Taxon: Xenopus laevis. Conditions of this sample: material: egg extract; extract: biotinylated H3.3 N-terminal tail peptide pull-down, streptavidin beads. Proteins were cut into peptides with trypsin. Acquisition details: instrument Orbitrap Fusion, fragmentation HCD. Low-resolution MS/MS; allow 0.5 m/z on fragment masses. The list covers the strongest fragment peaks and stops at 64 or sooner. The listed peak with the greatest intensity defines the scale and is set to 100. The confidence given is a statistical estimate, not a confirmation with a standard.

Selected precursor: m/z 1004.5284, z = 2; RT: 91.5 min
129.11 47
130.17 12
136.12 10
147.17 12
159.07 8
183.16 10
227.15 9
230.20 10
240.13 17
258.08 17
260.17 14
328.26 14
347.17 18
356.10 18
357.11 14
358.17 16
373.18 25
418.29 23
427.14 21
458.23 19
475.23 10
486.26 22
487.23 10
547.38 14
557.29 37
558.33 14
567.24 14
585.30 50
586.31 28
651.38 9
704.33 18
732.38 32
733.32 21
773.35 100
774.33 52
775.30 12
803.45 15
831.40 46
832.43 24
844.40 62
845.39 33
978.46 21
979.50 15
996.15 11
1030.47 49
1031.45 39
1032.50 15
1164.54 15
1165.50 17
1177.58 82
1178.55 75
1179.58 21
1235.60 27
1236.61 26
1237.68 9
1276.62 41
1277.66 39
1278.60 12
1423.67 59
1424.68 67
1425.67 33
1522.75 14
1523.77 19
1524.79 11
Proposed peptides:
  KEDLVFVFWAPEEASLK [very strong, 99%]
Explained intensity: 75%
Cleavages seen: 14 of 16
Neutral mass: 2007.042 Da
Explained peaks: y7 = 773.35; y10 = 1177.58; y10 isotope = 1178.55; y8 = 844.40; y12 = 1423.67; y7 isotope = 774.33; b5 = 585.30; y9 = 1030.47; y1-H2O = 129.11; b7 = 831.40; y11 = 1276.62; y11 isotope = 1277.66; y9 isotope = 1031.45; a5 = 557.29; y8 isotope = 845.39; b6 = 732.38; b10 = 1235.60; b10 isotope = 1236.61; b3 = 373.18; b7 isotope = 832.43; y4 = 418.29; b4 = 486.26; b8 = 978.46; a4 = 458.23; y3 = 347.17; a6 = 704.33; b3-NH3 = 356.10; b2 = 258.08; b2-H2O = 240.13; b9 = 1164.54; b8 isotope = 979.50; a7 = 803.45; y13 = 1522.75; b5-H2O = 567.24; y5 = 547.38; y2 = 260.17; y1 = 147.17; a2 = 230.20; imm W = 159.07